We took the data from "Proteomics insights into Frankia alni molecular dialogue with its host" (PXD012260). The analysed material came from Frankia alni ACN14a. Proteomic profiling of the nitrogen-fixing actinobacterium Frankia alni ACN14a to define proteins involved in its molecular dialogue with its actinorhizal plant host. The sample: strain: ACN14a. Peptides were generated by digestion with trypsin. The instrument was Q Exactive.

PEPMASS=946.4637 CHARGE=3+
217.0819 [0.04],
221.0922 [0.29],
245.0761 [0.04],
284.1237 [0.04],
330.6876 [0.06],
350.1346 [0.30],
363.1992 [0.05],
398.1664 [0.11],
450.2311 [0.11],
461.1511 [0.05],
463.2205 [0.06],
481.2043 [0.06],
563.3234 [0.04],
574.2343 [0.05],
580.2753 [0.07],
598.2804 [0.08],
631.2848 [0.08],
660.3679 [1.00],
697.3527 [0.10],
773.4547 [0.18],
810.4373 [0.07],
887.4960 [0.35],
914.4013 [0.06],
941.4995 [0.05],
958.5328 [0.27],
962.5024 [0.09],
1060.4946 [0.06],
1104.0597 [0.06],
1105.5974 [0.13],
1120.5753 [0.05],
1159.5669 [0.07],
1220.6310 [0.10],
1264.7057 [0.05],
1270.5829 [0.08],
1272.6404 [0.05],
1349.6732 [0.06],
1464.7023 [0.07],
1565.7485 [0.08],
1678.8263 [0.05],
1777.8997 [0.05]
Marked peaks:
363.20 → y3 +TSR
450.23 → y4 +S
660.37 → y6 +PL
330.69 → y6++
773.45 → y7 +L
887.50 → y8 +N
958.53 → y9 +A
1105.60 → y10 +F
1220.63 → y11 +D
1349.67 → y12 +E
1464.70 → y13 +D
1565.75 → y14 +T
1678.83 → y15 +L
1777.90 → y16 +V
221.09 → b2 +GY
350.13 → b3 +E
463.22 → b4 +L
1060.49 → b10
1159.57 → b11 +V
1272.64 → b12 +L
941.50 → y9-NH3
217.08 → int TD
245.08 → int DE
398.17 → int PDGQ
461.15 → int TDED
598.28 → int PDGQTV
Suggested sequence: GYELPDGQTVVLTDEDFANLPLSTSR
Posterior probability: 99%
Molecular formula: C124H193N31O45
Theoretical neutral mass: 2836.3767 Da
Protein match: Non-homologous end joining protein Ku (ku, Q0RCZ8)
Organism: Frankia alni
Order not fixed by the main ion series: G1-Y2, P5-V10, P21-L22, T24-R26